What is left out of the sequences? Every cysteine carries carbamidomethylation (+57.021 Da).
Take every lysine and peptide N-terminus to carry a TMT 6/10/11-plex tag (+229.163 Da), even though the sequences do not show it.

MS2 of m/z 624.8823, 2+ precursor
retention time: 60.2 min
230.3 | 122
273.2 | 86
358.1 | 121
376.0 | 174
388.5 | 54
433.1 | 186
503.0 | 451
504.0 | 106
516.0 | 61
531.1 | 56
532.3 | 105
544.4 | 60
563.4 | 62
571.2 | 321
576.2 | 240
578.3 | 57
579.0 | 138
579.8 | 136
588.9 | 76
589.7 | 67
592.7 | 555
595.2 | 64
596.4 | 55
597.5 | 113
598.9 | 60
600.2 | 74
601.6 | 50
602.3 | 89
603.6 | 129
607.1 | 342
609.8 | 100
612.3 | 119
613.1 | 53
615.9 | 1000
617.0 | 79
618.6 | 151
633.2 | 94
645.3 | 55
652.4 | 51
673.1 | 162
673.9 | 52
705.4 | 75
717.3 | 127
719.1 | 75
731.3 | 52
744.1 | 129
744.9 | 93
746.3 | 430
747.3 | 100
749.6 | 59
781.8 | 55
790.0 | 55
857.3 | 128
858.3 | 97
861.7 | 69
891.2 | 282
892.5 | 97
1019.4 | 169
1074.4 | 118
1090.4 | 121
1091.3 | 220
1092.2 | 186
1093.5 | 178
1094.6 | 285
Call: ASDLTVGK (confidence 0.98)
PTMs: only the fixed ones
Precursor mass error: +0.8 ppm
Intensity explained: 30%
Backbone bonds with an ion: 5 of 7
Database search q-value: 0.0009
Assignments: 376.0: y1, 433.1: y2, 633.2: y4, 746.3: y5, 503.0: b3, 717.3: b5, 358.1: y1-H2O, 615.9: prec-H2O^2, 504.0: b3 13C, 747.3: y5 13C

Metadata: Species in the dataset: Homo sapiens and Mus musculus. Experimental condition: material: hippocampus; tmt channels: Ubqln2 knockout and wild type littermates mixed; method: TMT10-plex SPS-MS3, Orbitrap Fusion; fraction: 7. Proteolysis was carried out with trypsin. Fragment ions were generated by CID. Fragment tolerance: 0.5 m/z.